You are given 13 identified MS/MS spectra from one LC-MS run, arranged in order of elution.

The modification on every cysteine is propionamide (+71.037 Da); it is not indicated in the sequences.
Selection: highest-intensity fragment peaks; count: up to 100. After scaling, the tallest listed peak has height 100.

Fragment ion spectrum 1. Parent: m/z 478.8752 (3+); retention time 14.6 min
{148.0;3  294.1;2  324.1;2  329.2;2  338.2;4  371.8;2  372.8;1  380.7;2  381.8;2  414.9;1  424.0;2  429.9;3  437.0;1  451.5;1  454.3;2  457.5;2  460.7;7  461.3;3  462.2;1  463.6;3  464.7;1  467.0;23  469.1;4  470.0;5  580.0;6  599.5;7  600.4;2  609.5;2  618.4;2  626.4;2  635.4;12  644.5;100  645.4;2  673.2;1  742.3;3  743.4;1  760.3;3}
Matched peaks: y1 +E = 148.0, y7 = 760.3, y8^2 +F = 454.3, y12^2 = 618.4, b7^2 = 338.2, b8^2 +S = 381.8, b12^2 = 580.0, b13^2 +E = 644.5, y7-H2O = 742.3, b13-H2O^2 = 635.4, y7-H2O+i = 743.4
Match: AKGPSSFSGHDSEE (90%)
Precursor error: -1.5 ppm

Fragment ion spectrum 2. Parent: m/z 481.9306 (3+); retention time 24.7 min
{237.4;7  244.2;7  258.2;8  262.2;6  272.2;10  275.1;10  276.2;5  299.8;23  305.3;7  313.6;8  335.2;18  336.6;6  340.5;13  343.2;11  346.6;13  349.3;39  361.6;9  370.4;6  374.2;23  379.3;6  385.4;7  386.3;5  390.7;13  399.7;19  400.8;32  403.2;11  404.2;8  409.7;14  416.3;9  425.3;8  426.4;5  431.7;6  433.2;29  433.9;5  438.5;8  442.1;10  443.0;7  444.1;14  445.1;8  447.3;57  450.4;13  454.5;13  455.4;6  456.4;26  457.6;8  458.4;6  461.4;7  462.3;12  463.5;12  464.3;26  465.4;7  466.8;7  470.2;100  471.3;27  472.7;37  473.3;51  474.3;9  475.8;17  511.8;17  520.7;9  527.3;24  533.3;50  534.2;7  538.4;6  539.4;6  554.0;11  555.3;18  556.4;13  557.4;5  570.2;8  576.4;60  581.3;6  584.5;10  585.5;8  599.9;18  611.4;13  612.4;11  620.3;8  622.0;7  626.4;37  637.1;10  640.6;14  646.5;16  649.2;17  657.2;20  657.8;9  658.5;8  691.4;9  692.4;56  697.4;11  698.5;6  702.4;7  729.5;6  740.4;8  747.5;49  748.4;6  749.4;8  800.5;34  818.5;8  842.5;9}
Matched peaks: y2 +QK = 275.1, y3 +E = 404.2, y4 +E = 533.3, y5 +L = 646.5, y6 +T = 747.5, y6^2 = 374.2, y7 +A = 818.5, y7^2 = 409.7, b4 = 527.3, b5 +V = 626.4, b6 +A = 697.4, b6^2 = 349.3, b7^2 +T = 399.7, b8^2 +L = 456.4, b9^2 +E = 520.7, b8-H2O^2 = 447.3, b10-H2O^2 = 576.4, y4+i = 534.2, b6+i = 698.5, y6+i = 748.4
Match: LREQVATLEEQK (99%)
Precursor error: -2.0 ppm

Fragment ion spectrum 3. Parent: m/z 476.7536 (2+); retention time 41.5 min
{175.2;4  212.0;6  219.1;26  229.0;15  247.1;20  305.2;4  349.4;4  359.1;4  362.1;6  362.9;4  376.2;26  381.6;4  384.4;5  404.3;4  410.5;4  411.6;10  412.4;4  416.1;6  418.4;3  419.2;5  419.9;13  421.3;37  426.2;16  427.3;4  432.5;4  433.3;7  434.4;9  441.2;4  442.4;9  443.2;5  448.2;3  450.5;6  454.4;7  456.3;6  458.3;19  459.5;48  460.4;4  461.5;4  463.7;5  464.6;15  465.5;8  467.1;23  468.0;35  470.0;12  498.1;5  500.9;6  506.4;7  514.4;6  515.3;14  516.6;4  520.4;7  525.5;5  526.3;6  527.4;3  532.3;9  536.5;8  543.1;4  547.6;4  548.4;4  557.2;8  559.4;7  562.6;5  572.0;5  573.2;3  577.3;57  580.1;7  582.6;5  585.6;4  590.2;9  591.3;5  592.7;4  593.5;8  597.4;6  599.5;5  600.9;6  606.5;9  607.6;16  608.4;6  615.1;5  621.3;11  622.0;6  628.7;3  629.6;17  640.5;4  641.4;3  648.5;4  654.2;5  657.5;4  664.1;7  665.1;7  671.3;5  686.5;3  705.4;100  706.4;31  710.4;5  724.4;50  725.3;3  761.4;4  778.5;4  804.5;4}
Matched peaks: y1 +R = 175.2, y3 +FV = 421.3, y4 +V = 520.4, y5 +G = 577.3, y6 +F = 724.4, y7^2 +N = 419.9, b2 +NN = 229.0, b3 +F = 376.2, b5 +GV = 532.3, b7 +FV = 778.5, y3-NH3 = 404.3, b2-NH3 = 212.0, b3-NH3 = 359.1, b4-NH3 = 416.1, b5-NH3 = 515.3, b7-NH3 = 761.4, precursor-H2O^2 = 468.0, y6+i = 725.3
Match: NNFGVFVR (99%)
Precursor error: -0.0 ppm

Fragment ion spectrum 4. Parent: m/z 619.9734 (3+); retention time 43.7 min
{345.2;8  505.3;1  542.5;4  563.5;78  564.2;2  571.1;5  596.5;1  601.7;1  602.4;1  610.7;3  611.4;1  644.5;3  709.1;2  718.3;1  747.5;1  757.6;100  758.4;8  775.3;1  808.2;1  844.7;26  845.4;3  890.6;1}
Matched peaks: y10^2 = 542.5, y12^2 +FG = 644.5, y14^2 +PE = 757.6, y15^2 +C = 844.7, y15^3 = 563.5, b3 +AVC = 345.2
Match: AVCPEFGPPGRPDFAAR (90%)
Precursor error: -0.4 ppm

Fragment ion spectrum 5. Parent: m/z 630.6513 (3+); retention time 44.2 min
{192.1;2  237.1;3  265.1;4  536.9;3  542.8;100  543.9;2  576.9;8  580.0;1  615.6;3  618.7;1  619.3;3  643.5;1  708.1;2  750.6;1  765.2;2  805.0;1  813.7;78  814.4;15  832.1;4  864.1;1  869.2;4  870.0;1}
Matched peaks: y11^2 = 576.9, y13^2 +FD = 708.1, y14^2 +N = 765.2, y15^2 +P = 813.7, y15^3 = 542.8, b2 +YT = 265.1, a2 = 237.1
Match: YTPNFDTGDHVVVINAK (90%)
Precursor error: +0.1 ppm

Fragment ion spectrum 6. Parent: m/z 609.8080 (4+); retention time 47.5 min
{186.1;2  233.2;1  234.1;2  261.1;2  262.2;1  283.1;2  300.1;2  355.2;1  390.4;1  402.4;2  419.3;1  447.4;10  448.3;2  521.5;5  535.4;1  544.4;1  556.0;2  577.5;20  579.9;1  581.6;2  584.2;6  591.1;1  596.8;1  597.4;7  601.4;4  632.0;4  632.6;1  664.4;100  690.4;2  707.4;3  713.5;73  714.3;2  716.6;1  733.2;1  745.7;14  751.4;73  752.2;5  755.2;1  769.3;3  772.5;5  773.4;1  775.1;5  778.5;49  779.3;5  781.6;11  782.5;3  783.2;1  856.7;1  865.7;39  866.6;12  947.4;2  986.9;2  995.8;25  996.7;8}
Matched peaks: y13^2 = 781.6, y13^3 = 521.5, y15^2 +PA = 865.7, y15^3 = 577.5, y16^2 +Y = 947.4, y16^3 = 632.0, y17^2 +P = 995.8, y18^3 +F = 713.5, y19^3 +N = 751.4, y20^3 +A = 775.1, b2 +NA = 186.1, b4 +NF = 447.4, b6 +PY = 707.4, b4+i = 448.3
Match: NANFPYPAPPKETDDYDKIIK (99%)
Precursor error: +0.8 ppm

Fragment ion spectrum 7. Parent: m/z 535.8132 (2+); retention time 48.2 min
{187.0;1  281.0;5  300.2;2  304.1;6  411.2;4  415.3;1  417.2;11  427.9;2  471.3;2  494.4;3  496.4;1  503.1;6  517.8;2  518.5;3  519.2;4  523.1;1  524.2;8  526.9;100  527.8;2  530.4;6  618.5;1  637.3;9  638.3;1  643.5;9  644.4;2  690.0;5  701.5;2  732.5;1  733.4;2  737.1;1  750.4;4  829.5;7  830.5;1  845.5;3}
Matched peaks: y2 +ER = 304.1, y3 +I = 417.2, y4 +L = 530.4, y5 +L = 643.5, y7 +GE = 829.5, b4-NH3 = 411.2, b5-NH3 = 524.2, b6-NH3 = 637.3, b7-NH3 = 750.4, precursor-H2O^2 = 526.9, b6-NH3+i = 638.3, y5+i = 644.4, y7+i = 830.5
Match: QLGELLIER (99%)
Precursor error: -1.2 ppm

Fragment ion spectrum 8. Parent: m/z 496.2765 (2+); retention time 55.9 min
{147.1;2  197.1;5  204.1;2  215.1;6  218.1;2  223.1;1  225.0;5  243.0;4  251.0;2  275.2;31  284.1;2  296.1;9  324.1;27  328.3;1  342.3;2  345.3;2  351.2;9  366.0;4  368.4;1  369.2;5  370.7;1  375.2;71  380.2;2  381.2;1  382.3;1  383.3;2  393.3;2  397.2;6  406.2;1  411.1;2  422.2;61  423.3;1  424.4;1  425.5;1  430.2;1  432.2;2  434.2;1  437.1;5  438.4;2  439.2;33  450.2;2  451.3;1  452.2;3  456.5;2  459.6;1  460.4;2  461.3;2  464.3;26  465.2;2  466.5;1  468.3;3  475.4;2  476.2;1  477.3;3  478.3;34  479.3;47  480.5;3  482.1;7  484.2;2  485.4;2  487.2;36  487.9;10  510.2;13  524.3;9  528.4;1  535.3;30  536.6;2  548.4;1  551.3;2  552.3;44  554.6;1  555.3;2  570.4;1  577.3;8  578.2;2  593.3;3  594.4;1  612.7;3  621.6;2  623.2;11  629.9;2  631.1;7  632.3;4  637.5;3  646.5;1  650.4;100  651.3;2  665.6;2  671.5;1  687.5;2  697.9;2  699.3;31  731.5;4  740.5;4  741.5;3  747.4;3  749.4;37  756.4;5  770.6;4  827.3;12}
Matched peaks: y2 +AK = 218.1, y3 +G = 275.2, y4 +F = 422.2, y5 +L = 535.3, y6 +D = 650.4, y7 +V = 749.4, y7^2 = 375.2, y7-H2O = 731.5, b2-H2O = 225.0, b3-H2O = 324.1, b4-H2O = 439.2, b5-H2O = 552.3, b7-H2O = 756.4, b8-H2O = 827.3, a2 = 215.1, precursor-H2O^2 = 487.2, y4+i = 423.3, y6+i = 651.3
Match: EIVDLFGAK (99%)
Precursor error: -0.2 ppm

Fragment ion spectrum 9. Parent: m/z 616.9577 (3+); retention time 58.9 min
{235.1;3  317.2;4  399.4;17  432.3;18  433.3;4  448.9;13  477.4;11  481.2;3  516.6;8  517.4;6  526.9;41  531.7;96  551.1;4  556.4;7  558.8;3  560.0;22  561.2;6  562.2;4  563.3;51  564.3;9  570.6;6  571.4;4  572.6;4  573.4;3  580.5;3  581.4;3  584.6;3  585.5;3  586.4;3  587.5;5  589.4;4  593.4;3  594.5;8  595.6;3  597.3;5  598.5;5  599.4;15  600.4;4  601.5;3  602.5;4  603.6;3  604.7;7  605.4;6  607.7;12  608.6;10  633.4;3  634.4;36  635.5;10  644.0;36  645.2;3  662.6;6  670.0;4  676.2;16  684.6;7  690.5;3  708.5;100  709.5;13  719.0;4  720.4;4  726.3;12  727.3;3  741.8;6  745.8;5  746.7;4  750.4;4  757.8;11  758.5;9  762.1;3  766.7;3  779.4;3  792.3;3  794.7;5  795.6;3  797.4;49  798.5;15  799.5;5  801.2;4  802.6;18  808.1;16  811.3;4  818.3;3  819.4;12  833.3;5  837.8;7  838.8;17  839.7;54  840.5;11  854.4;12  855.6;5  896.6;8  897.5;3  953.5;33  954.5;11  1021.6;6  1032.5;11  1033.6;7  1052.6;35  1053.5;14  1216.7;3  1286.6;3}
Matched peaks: y3 +AAR = 317.2, y4 +D = 432.3, y5 +M = 563.3, y6 +A = 634.4, y7 +Y = 797.4, y7^2 = 399.4, y8 +V = 896.6, y8^2 = 448.9, y13^2 = 662.6, y15^2 +YQ = 808.1, b2 +AY = 235.1, b5 +YQA = 597.3, b6 +E = 726.3, b8 +GA = 854.4, b9 +V = 953.5, b9^2 = 477.4, b10 +V = 1052.6, b10^2 = 526.9, b12 +YA = 1286.6, b12^2 = 644.0, b15^2 +MDA = 802.6, y7-H2O = 779.4, b11-H2O^2 = 599.4, y4+i = 433.3, y5+i = 564.3, y6+i = 635.5, b6+i = 727.3, y7+i = 798.5, b8+i = 855.6, y8+i = 897.5, b9+i = 954.5, b10+i = 1053.5
Match: AYYQAEGAVVYAMDAAR (99%)
Precursor error: +0.0 ppm

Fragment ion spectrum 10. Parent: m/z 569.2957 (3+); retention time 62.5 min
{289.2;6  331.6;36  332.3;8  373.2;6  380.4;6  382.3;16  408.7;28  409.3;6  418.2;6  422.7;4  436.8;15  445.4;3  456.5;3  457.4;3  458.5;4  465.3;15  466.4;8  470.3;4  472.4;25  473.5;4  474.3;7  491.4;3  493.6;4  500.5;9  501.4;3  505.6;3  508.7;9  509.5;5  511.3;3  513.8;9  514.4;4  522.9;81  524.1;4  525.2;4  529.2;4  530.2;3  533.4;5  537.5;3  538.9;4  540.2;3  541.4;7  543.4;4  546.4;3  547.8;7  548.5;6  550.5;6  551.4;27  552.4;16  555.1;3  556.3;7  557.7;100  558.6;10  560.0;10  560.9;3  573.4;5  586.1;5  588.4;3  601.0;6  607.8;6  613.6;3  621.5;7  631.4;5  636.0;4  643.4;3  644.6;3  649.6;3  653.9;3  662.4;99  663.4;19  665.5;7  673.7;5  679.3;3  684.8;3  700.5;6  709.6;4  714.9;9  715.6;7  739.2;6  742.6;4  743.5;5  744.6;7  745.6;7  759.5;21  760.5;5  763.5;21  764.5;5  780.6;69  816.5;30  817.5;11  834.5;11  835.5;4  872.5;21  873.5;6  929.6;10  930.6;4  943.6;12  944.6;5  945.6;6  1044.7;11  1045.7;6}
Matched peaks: y3 +GGR = 289.2, y6 +PFE = 662.4, y6^2 = 331.6, y7 +T = 763.5, y7^2 = 382.3, y8 +A = 834.5, b5 = 573.4, b6 +W = 759.5, b7 +L = 872.5, b7^2 = 436.8, b8 +A = 943.6, b8^2 = 472.4, b9 +T = 1044.7, b9^2 = 522.9, y8-H2O = 816.5, y9-H2O^2 = 465.3, y13-H2O^2 = 714.9, y14-H2O^2 = 780.6, y6+i = 663.4, b6+i = 760.5, y7+i = 764.5, y8-H2O+i = 817.5, y8+i = 835.5, b7+i = 873.5, b8+i = 944.6, b9+i = 1045.7
Match: KMVDVWLATPFEGGR (99%)
Precursor error: -0.3 ppm

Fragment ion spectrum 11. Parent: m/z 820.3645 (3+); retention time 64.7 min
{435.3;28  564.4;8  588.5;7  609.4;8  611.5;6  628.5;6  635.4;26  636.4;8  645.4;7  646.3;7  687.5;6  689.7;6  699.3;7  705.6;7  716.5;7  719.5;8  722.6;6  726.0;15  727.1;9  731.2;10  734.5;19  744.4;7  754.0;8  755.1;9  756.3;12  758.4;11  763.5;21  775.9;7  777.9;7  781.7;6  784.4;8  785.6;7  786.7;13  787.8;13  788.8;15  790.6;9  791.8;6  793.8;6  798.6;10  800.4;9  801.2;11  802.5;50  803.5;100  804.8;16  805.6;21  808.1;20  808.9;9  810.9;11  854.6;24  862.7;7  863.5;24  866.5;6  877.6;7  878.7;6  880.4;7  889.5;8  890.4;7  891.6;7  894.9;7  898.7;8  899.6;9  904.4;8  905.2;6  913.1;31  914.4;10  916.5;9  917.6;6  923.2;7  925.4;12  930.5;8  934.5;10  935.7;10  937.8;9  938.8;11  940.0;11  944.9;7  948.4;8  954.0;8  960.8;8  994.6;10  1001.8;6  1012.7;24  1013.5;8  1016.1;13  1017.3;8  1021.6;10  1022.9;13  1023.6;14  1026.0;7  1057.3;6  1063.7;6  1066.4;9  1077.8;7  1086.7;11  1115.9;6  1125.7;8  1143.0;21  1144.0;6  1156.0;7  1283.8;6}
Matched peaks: y3 +FLR = 435.3, y4 +E = 564.4, y5 +A = 635.4, y6 +V = 734.5, y7 +A = 805.6, y8 +E = 934.5, y9 +E = 1063.7, y16^2 = 914.4, b6 = 719.5, b7 +M[Oxidation] = 866.5, b8 +Q = 994.6, b13^2 = 763.5, b15^2 +EA = 863.5, b16^2 +V = 913.1, b19^2 +AEF = 1086.7, b20^2 +L = 1143.0, y6-H2O = 716.5, y8-H2O = 916.5, b15-H2O^2 = 854.6, y5+i = 636.4, y8-H2O+i = 917.6
Match: YASYFSM[Oxidation]QNSSNEEAVAEFLR (90%)
Precursor error: -1.2 ppm

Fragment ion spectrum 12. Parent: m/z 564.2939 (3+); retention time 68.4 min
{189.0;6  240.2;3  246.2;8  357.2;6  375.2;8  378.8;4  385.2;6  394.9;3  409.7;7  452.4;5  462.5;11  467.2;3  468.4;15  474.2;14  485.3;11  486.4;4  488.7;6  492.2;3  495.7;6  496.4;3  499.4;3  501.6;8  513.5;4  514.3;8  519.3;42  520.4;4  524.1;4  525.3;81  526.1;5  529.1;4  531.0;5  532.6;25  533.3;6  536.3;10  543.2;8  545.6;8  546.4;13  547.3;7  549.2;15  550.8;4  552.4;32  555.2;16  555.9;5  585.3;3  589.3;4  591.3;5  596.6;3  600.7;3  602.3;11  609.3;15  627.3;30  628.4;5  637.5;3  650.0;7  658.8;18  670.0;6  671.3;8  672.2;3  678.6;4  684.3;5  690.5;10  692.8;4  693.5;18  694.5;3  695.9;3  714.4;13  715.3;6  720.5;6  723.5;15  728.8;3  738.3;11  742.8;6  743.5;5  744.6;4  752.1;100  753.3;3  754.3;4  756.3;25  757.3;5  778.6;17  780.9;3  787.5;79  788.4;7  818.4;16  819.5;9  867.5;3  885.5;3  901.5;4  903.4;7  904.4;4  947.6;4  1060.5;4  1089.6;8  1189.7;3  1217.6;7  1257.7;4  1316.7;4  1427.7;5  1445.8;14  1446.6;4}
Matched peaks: y2 +KV = 246.2, y3 +E = 375.2, y4 +V = 474.2, y5 +Q = 602.3, y7^2 +FW = 468.4, y8^2 +E = 532.6, y9^2 +L = 589.3, y12^2 +PVE = 752.1, b2 +ST = 189.0, b4 +PV = 385.2, b5 +E = 514.3, b6 +L = 627.3, b7 +E = 756.3, b7^2 = 378.8, b8 +F = 903.4, b9 +W = 1089.6, b10 +Q = 1217.6, b11 +V = 1316.7, b11^2 = 658.8, b12 +E = 1445.8, b12^2 = 723.5, b13^2 +K = 787.5, y5-NH3 = 585.3, b7-H2O = 738.3, b9-H2O^2 = 536.3, b12-H2O = 1427.7, b12-H2O^2 = 714.4, b13-H2O^2 = 778.6, b10^2 or b6-H2O = 609.3, b6+i = 628.4, b7+i = 757.3, b8+i = 904.4, b12+i = 1446.6
Match: STPVELEFWQVEKV (99%)
Precursor error: -0.9 ppm

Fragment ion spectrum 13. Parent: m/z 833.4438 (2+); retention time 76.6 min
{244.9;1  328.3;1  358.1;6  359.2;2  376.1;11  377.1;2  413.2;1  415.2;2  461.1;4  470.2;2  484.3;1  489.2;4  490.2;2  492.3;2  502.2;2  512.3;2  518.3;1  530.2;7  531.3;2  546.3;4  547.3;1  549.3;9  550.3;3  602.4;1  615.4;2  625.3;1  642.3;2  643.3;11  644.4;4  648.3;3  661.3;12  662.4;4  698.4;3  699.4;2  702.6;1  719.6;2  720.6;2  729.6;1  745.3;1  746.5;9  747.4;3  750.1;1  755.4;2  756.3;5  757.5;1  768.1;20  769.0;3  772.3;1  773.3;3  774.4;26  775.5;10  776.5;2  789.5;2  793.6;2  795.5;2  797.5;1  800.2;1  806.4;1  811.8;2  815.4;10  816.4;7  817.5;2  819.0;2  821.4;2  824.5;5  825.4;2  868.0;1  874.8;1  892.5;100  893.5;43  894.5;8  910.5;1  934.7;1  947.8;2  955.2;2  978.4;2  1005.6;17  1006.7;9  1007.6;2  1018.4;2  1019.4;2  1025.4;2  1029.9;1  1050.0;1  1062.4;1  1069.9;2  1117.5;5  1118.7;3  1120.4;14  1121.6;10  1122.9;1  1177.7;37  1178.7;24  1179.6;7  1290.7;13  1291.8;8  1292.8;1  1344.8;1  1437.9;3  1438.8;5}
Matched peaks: y4 = 492.3, y5 +G = 549.3, y6 +V = 648.3, y7 +F = 795.5, y8 +P = 892.5, y9 +I = 1005.6, y10 +D = 1120.4, y11 +G = 1177.7, y12 +L = 1290.7, y13 +F = 1437.9, y14^2 +P = 768.1, b3 +MPF = 376.1, b4 +L = 489.2, b5 +G = 546.3, b6 +D = 661.3, b7 +I = 774.4, b9 +PF = 1018.4, b10 +V = 1117.5, b3-H2O = 358.1, b6-H2O = 643.3, b7-H2O = 756.3, a4 = 461.1, precursor-H2O^2 = 824.5, b3-H2O+i = 359.2, b3+i = 377.1, b4+i = 490.2, b5+i = 547.3, y5+i = 550.3, b6-H2O+i = 644.4, b6+i = 662.4, b7-H2O+i = 757.5, b7+i = 775.5, y8+i = 893.5, y9+i = 1006.7, b9+i = 1019.4, b10+i = 1118.7, y10+i = 1121.6, y11+i = 1178.7, y12+i = 1291.8
Match: MPFLGDIPFVGGLFR (99%)
Precursor error: -1.1 ppm

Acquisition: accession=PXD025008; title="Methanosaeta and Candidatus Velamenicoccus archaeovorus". Sample conditions: run type: fraction series; organism: Methanosaeta and Candidatus Velamenicoccus archaeovorus (enrichment culture); material: cells; medium: methanogenic medium with limonene as carbon source; extract: 10 000 S pellet (10kS cells); fraction: gel slice 10. Protease used: trypsin. Mass spectrometer: LTQ Orbitrap Velos. Fragmentation method: CID. Fragment m/z values are accurate only to about 0.5.